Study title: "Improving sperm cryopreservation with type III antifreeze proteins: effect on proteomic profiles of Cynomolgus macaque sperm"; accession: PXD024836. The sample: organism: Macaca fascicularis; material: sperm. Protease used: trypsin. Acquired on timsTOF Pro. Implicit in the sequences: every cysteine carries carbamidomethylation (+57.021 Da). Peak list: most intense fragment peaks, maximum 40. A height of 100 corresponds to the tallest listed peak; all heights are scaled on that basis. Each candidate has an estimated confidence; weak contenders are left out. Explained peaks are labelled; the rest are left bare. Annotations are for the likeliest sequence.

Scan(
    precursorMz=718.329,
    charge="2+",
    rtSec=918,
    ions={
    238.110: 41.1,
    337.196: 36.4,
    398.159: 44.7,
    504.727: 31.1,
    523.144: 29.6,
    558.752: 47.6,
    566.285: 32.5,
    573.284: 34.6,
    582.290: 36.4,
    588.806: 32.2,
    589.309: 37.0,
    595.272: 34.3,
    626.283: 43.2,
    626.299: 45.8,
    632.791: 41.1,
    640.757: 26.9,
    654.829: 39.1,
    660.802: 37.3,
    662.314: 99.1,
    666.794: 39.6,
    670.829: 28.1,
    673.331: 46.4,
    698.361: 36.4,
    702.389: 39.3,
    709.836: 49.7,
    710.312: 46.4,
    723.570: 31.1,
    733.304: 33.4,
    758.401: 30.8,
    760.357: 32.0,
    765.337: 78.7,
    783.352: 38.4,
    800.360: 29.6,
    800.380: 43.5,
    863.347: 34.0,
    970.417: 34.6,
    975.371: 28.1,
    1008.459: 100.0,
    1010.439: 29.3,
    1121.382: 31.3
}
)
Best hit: none found
Precursor neutral mass: 1434.643 Da